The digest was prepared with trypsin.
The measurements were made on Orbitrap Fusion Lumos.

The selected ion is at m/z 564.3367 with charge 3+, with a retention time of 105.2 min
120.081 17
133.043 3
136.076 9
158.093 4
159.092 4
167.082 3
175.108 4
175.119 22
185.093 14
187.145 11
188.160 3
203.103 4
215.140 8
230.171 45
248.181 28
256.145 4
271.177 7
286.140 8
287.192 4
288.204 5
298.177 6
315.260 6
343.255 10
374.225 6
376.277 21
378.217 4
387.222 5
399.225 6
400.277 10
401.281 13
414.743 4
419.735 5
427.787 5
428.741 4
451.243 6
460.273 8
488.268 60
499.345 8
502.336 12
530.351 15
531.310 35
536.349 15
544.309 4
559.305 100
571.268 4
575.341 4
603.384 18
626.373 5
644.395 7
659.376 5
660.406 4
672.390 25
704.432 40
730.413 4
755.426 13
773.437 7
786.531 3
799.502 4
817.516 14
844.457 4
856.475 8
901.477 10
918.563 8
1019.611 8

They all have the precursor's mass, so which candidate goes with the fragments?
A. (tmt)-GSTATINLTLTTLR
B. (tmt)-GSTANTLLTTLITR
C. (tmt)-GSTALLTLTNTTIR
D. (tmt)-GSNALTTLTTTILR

Option D.

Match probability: 0.99
Marked peaks:
158.093  y(1)-17
175.108  int TT-28
175.119  y(1)
185.093  int TT-18
187.145  int LT-28
203.103  int TT
215.140  int LT
230.171  intact tag
271.177  y(2)-17
287.192  b(1)
288.204  y(2)
374.225  b(2)
387.222  int ALTT
460.273  a(3)
488.268  b(3)
502.336  y(4)
531.310  a(4)
559.305  b(4)
603.384  y(5)
644.395  a(5)
672.390  b(5)
704.432  y(6)
755.426  b(6)-18
773.437  b(6)
799.502  y(7)-18
817.516  y(7)
856.475  b(7)-18
918.563  y(8)
1019.611  y(9)